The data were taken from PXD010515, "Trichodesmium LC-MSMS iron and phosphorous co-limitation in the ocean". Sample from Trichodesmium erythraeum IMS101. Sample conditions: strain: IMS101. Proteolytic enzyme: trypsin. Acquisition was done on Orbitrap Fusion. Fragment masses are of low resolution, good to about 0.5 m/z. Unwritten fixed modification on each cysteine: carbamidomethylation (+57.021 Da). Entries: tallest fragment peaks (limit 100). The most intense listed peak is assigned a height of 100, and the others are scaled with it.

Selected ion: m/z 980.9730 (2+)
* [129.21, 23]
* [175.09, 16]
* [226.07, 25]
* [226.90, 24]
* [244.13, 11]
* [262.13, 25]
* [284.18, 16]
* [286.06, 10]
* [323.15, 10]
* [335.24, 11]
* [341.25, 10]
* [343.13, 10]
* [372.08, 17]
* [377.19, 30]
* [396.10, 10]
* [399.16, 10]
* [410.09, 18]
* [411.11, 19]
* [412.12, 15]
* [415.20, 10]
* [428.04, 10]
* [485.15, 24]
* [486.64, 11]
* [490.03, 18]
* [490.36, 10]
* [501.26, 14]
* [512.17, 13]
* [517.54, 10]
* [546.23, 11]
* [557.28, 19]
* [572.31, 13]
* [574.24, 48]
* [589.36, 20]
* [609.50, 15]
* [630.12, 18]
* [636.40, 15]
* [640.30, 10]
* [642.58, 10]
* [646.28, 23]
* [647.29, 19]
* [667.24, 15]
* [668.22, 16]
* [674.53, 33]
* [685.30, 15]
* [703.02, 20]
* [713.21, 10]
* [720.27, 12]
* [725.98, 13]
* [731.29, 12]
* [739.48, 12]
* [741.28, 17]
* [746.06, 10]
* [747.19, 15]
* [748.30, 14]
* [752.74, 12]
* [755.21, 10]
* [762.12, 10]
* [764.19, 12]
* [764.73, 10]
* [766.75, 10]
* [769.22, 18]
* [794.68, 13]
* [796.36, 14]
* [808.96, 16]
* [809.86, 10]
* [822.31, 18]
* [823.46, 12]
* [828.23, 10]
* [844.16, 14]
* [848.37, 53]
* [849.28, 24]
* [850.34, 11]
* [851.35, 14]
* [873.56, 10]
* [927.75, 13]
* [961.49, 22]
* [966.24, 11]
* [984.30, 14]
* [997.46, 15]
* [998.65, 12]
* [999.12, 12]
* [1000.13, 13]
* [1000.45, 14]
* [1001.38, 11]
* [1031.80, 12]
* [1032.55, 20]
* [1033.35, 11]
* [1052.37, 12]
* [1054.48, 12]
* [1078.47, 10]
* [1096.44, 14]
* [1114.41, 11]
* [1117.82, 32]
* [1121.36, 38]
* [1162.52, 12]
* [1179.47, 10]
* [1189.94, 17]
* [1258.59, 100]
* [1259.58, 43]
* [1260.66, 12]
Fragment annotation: y2 +DK = 262.13 | y3 +D = 377.19 | y4 +L = 490.36 | y5 +V = 589.36 | y6 +G = 646.28 | y8 +TT = 848.37 | y9 +I = 961.49 | y10 +A = 1032.55 | y12 +PE = 1258.59 | b6 = 574.24 | b10 = 1000.45 | y2-H2O = 244.13 | b5-H2O = 485.15 | b7-H2O = 685.30 | b11-NH3 = 1096.44 | a2 = 175.09 | a6 = 546.23 | b6-NH3 or b11^2 = 557.28 | y5-NH3 or y11-H2O^2 = 572.31 | y8 isotope = 849.28 | b10 isotope = 1001.38 | y10 isotope = 1033.35 | y12 isotope = 1259.58
Candidate peptides:
  SDDKGAEPEAITTGVLDDK, confident, 99%
Mods: none
Elemental formula: C81H133N21O35
Share of listed intensity explained: 35%
Cleavages seen: 10 of 18
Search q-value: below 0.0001
Protein: Hemolysin-type calcium-binding region (Tery_3467, Q10YW6)
Precursor neutral mass: 1959.931 Da
Order not shown by the fragments: S1-A6, P8-E9, D18-K19